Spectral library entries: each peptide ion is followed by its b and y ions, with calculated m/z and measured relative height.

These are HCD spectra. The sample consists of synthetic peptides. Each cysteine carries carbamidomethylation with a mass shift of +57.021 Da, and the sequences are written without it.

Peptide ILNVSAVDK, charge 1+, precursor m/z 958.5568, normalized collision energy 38
```
  147.113/19% (y1+)
  227.175/89% (b2+)
  262.140/70% (y2+)
  341.218/100% (b3+)
  361.208/32% (y3+)
  432.245/24% (y4+)
  440.287/6% (b4+)
  519.277/34% (y5+)
  527.319/4% (b5+)
  598.356/6% (b6+)
  618.346/10% (y6+)
  732.389/8% (y7+)
  845.473/5% (y8+)
```

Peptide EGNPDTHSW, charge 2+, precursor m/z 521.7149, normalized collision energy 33
```
  187.071/16% (b2+)
  205.097/14% (y1+)
  292.129/17% (y2+)
  301.114/14% (b3+)
  371.661/100% (y6++)
  428.683/4% (y7++)
  429.188/20% (y3+)
  530.236/31% (y4+)
  645.263/27% (y5+)
  742.315/100% (y6+)
  751.301/1% (b7+)
  838.333/2% (b8+)
  856.358/5% (y7+)
  913.380/4% (y8+)
```

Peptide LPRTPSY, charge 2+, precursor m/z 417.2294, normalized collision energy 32
```
  182.081/28% (y1+)
  211.144/2% (b2+)
  234.650/2% (b4++)
  269.113/3% (y2+)
  360.687/16% (y6++)
  366.166/6% (y3+)
  367.245/4% (b3+)
  467.214/2% (y4+)
  468.293/10% (b4+)
  623.315/18% (y5+)
  652.378/12% (b6+)
  720.367/100% (y6+)
```

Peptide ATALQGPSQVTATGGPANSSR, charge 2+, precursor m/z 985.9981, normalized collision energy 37
```
  173.092/11% (b2+)
  175.119/11% (y1+)
  244.129/31% (b3+)
  262.151/7% (y2+)
  349.183/12% (y3+)
  357.213/16% (b4+)
  463.226/8% (y4+)
  485.272/4% (b5+)
  534.263/3% (y5+)
  542.293/5% (b6+)
  623.313/2% (y13++)
  631.316/19% (y6+)
  688.337/19% (y7+)
  745.359/47% (y8+)
  846.406/47% (y9+)
  917.444/43% (y10+)
  1018.491/100% (y11+)
  1117.560/44% (y12+)
  1245.618/12% (y13+)
  1332.650/10% (y14+)
  1429.703/49% (y15+)
  1486.724/82% (y16+)
  1614.783/13% (y17+)
```

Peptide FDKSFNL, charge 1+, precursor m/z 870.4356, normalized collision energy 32
```
  246.145/18% (y2+)
  263.103/12% (b2+)
  391.198/37% (b3+)
  478.230/100% (b4+)
  608.340/38% (y5+)
  625.298/45% (b5+)
  723.367/13% (y6+)
  739.341/33% (b6+)
```

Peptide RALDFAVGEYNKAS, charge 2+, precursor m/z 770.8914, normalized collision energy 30
```
  106.050/1% (y1+)
  177.087/2% (y2+)
  305.182/22% (y3+)
  341.230/5% (b3+)
  387.219/5% (b7++)
  415.730/7% (b8++)
  419.225/8% (y4+)
  456.257/45% (b4+)
  480.251/5% (b9++)
  582.288/7% (y5+)
  603.325/11% (b5+)
  674.362/39% (b6+)
  682.852/4% (b12++)
  718.370/100% (b13++)
  768.352/8% (y7+)
  773.430/67% (b7+)
  830.452/17% (b8+)
  938.458/3% (y9+)
  959.495/69% (b9+)
  1085.526/4% (y10+)
  1122.558/35% (b10+)
  1236.601/52% (b11+)
```

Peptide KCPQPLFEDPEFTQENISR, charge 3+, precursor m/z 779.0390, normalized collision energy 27
```
  175.119/13% (y1+)
  262.151/28% (y2+)
  289.133/14% (b2+)
  306.152/12% (b5++)
  362.694/8% (b6++)
  373.693/4% (y6++)
  375.235/10% (y3+)
  424.217/7% (y7++)
  436.228/8% (b7++)
  489.278/32% (y4+)
  497.751/7% (y8++)
  500.750/5% (b8++)
  514.244/45% (b4+)
  558.263/4% (b9++)
  606.790/6% (b10++)
  610.799/77% (y10++)
  611.297/46% (b5+)
  618.321/52% (y5+)
  668.312/7% (y11++)
  671.311/7% (b11++)
  724.381/34% (b6+)
  744.845/6% (b12++)
  746.379/64% (y6+)
  795.369/6% (b13++)
  806.368/2% (y13++)
  847.427/100% (y7+)
  859.398/4% (b14++)
  871.449/14% (b7+)
  911.436/6% (y15++)
  923.919/3% (b15++)
  975.466/3% (y16++)
  994.495/79% (y8+)
  1000.492/18% (b8+)
  1037.483/2% (b17++)
  1115.519/77% (b9+)
  1123.538/27% (y9+)
  1220.591/61% (y10+)
  1335.618/14% (y11+)
  1341.614/21% (b11+)
  1464.660/6% (y12+)
  1488.683/4% (b12+)
  1589.730/2% (b13+)
  1611.729/5% (y13+)
```

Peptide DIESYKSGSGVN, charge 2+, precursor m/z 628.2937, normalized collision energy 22
```
  133.061/100% (y1+)
  229.118/73% (b2+)
  232.129/10% (y2+)
  289.151/4% (y3+)
  358.161/38% (b3+)
  376.183/4% (y4+)
  433.204/4% (y5+)
  445.193/14% (b4+)
  512.733/6% (b10++)
  514.238/26% (y10++)
  520.236/17% (y6+)
  562.267/19% (b11++)
  608.256/4% (b5+)
  648.331/34% (y7+)
  736.351/5% (b6+)
  811.394/26% (y8+)
  823.383/6% (b7+)
  880.405/6% (b8+)
  898.427/66% (y9+)
  967.437/7% (b9+)
  1024.458/27% (b10+)
  1027.469/74% (y10+)
  1123.527/70% (b11+)
```

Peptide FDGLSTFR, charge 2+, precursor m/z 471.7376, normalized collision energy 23
```
  175.119/2% (y1+)
  263.103/55% (b2+)
  320.124/28% (b3+)
  322.187/4% (y2+)
  423.235/14% (y3+)
  433.208/9% (b4+)
  510.267/94% (y4+)
  520.240/2% (b5+)
  623.351/10% (y5+)
  680.373/100% (y6+)
  795.400/35% (y7+)
```